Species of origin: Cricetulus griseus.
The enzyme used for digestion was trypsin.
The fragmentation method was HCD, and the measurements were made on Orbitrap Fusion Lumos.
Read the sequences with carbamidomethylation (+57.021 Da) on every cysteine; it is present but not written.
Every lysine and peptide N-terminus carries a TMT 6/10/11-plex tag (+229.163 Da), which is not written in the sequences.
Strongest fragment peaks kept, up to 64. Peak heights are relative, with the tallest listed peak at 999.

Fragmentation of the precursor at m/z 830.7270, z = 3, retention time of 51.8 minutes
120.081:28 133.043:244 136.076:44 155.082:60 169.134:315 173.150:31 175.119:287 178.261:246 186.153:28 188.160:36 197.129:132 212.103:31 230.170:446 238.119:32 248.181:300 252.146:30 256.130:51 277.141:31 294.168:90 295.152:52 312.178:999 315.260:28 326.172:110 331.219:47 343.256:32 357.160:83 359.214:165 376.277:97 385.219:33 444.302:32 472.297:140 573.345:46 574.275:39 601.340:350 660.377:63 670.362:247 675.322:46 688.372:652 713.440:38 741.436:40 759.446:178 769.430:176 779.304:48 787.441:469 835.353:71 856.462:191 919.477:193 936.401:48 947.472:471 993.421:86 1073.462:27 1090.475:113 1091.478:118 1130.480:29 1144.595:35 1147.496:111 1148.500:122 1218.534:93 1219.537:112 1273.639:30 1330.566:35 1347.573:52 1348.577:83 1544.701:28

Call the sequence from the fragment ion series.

The precursor sits at m/z 830.7270 with charge 3+, so the neutral mass is 2489.159 Da.

Reading the y ions from the C-terminus, with water plus a proton (19.018) as the start:
y1 175.119: +156.101 = R
y2 312.178: +137.059 = H
y4 574.275: +262.097 = tentatively D + F, or M + M, order unknown
y5 675.322: +101.047 = T
y6 835.353: +160.031 = C(+57.02)
y7 936.401: +101.048 = T
y8 993.421: +57.020 = G
y9 1090.475: +97.054 = P
y10 1147.496: +57.021 = G
y11 1218.534: +71.038 = A
y12 1347.573: +129.039 = E
From the last y ion up to MH+: 1142.59 = a gap of unknown composition

b series, N-terminal residue first, counted from a proton (1.007):
b1 359.214: +358.207 = E with the terminal +229.16
b2 472.297: +113.083 = L/I
b3 601.340: +129.043 = E
b4 688.372: +87.032 = S
b5 787.441: +99.069 = V
b6 947.472: +160.031 = C(+57.02)

From b 947.472, y 1347.573 and the neutral mass: 196.13 = tentatively P + V, order unknown

These steps get as far as ELESVC<gap 196.13>EAGPGTCT<gap 262.097>HR, leaving the gaps open. Read L as L or I.

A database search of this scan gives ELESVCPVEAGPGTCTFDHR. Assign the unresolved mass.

PV weighs 196.121, for the gap of 196.13.
FD weighs 262.095, for the gap of 262.097.
Whole peptide: calculated 2489.152 Da, measured 2489.159.

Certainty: high
Peak assignments:
120.08  immonium F
133.04  immonium C(cam)
155.08  internal GP
169.13  internal PV-CO
175.12  y1
197.13  internal PV
212.10  internal GPG
230.17  intact tag
238.12  internal PGT-H2O
256.13  internal PGT
294.17  y2-H2O
295.15  y2-NH3
312.18  y2
326.17  internal PVE
331.22  a1
357.16  internal VCP
359.21  b1
444.30  a2
472.30  b2
573.35  a3
574.28  y4
601.34  b3
660.38  a4
670.36  b4-H2O
675.32  y5
688.37  b4
759.45  a5
769.43  b5-H2O
787.44  b5
835.35  y6
919.48  a6
936.40  y7
947.47  b6
993.42  y8
1090.48  y9
1091.48  y9 iso1
1130.48  y10-NH3
1147.50  y10
1148.50  y10 iso1
1218.53  y11
1219.54  y11 iso1
1347.57  y12
1348.58  y12 iso1